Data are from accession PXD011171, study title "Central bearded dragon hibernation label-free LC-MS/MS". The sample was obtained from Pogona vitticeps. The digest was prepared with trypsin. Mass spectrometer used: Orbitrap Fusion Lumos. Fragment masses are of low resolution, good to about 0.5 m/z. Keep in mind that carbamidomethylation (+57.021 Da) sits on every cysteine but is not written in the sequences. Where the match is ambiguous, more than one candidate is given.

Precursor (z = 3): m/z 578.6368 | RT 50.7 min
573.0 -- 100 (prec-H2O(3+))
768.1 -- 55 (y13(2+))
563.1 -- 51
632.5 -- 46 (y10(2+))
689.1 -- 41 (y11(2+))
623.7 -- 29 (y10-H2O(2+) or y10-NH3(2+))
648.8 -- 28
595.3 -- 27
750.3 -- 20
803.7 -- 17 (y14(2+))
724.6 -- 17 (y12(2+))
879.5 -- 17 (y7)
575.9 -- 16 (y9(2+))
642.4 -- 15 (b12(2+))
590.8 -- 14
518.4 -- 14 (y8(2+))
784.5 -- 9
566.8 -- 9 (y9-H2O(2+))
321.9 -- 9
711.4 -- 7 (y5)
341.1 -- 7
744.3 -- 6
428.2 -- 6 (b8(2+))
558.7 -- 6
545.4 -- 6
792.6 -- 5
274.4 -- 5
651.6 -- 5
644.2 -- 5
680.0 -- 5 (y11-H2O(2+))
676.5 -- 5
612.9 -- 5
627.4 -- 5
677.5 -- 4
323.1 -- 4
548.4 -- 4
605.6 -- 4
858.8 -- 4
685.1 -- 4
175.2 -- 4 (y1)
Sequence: QASALIDRPAPYFER
Est. probability: 0.99
Lower-ranked matches: none found
Molecular formula: C78H120N22O23 | Calculated mass: 1732.8897 Da | Matched intensity: 62% | Bond coverage: 11 of 14 | Measured neutral mass: 1732.889 Da | Residues whose order the peaks leave open: P9-A10, P11-Y12, F13-E14